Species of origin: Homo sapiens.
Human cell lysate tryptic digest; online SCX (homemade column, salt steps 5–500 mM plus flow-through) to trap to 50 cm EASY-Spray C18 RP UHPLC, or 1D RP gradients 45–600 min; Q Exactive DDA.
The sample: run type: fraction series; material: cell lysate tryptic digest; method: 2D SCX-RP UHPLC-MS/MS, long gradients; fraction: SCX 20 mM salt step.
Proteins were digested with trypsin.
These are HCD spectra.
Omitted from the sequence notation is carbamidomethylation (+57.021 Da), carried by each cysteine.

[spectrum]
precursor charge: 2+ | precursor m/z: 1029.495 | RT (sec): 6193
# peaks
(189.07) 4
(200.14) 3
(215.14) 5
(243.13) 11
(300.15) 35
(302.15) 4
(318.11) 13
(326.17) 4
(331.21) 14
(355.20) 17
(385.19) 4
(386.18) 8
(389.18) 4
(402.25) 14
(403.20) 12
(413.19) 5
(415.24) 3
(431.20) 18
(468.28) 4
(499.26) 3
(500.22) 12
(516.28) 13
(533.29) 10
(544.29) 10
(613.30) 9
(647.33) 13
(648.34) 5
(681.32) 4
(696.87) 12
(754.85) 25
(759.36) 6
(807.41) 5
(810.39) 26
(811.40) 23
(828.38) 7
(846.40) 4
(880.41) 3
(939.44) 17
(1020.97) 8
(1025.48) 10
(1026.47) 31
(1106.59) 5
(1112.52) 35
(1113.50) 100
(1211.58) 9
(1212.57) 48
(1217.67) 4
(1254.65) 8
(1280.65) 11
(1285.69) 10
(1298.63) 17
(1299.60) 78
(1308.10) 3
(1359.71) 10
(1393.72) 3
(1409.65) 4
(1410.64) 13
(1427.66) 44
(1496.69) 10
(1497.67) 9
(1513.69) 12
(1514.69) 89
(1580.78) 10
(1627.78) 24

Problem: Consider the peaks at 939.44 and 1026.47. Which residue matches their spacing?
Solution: The gap amounts to 87.03; the matching residue is serine (S) at residue mass 87.03.

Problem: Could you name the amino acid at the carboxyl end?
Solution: It is arginine (R).

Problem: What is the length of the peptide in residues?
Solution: It has 19 residues.

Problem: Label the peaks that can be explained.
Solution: 331.21 [y3 +GVR], 402.25 [y4 +A], 533.29 [y5 +M], 647.33 [y6 +N], 810.39 [y7 +Y], 939.44 [y8 +Q[+0.9840]], 1026.47 [y9 +S], 1113.50 [y10 +S], 1212.57 [y11 +V], 1299.60 [y12 +S], 1427.66 [y13 +Q], 1514.69 [y14 +S], 1627.78 [y15 +L], 243.13 [b2 +LE], 300.15 [b3 +G], 431.20 [b4 +M], 544.29 [b5 +L], 846.40 [b8 +SQS], 1409.65 [y13-18], 1410.64 [y13-17], 1496.69 [y14-18], 1497.67 [y14-17], 413.19 [b4-18], 613.30 [b6-18], 828.38 [b8-18], 215.14 [a2], 403.20 [a4], 516.28 [a5], 1020.97 [precursor-17^2], 189.07 [GM internal], 302.15 [GML internal], 318.11 [EGM internal], 389.18 [GMLS internal]

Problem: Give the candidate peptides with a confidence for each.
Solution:
1. LEGMLSQSVSSQ[+0.9840]YNMAGVR 0.99

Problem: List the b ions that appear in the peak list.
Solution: b2, b3, b4, b5 and b8.

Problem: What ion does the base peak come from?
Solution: The signal at m/z 1113.50 corresponds to y10, namely the last 10 residues (SSQYNMAGVR), charge 1+.

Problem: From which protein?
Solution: Methylosome subunit pICln (CLNS1A, P54105), residues 188 to 206.

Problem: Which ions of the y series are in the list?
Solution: y3, y4, y5, y6, y7, y8, y9, y10, y11, y12, y13, y14 and y15.